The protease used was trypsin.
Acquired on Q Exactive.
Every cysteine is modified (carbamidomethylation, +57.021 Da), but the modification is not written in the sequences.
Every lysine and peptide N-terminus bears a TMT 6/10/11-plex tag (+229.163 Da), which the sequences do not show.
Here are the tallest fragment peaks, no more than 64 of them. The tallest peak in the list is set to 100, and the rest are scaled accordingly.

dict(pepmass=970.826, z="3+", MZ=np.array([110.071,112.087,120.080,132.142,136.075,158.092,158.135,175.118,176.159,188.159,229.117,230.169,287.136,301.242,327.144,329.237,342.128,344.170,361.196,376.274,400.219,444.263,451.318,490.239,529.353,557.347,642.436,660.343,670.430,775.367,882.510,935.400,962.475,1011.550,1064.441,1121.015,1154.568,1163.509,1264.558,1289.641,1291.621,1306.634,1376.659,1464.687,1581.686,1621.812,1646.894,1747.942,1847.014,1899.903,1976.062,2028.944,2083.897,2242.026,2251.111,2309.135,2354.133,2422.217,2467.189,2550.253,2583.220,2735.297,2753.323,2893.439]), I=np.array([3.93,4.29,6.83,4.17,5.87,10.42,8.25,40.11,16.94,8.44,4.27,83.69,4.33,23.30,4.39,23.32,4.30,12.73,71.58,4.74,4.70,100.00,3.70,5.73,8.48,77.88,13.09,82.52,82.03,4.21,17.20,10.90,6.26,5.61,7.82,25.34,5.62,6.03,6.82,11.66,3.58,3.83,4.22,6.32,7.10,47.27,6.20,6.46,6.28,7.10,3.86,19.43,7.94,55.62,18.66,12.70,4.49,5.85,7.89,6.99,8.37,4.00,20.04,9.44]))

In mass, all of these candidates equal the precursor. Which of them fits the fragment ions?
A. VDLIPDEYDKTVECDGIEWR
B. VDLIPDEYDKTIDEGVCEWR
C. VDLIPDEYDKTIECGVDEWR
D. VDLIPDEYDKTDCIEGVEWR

Select A (VDLIPDEYDKTVECDGIEWR).

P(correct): 99%
Peak assignments:
- R-NH3 immonium, 112.087
- Y immonium, 136.075
- y1-NH3, 158.092
- y1, 175.118
- int DL, 229.117
- whole tag, 230.169
- a1, 301.242
- b1, 329.237
- int PDE, 342.128
- y2-NH3, 344.170
- y2, 361.196
- b2, 444.263
- y3, 490.239
- a3, 529.353
- b3, 557.347
- a4, 642.436
- y5, 660.343
- b4, 670.430
- y6, 775.367
- b6, 882.510
- y7, 935.400
- b7, 1011.550
- y8, 1064.441
- y16 2+, 1121.015
- b16 2+, 1154.568
- y9, 1163.509
- y10, 1264.558
- b9, 1289.641
- y19 2+, 1291.621
- y11, 1621.812
- b10, 1646.894
- b11, 1747.942
- b12, 1847.014
- y13, 1899.903
- b13, 1976.062
- y14, 2028.944
- b15, 2251.111
- y18, 2467.189
- b18, 2550.253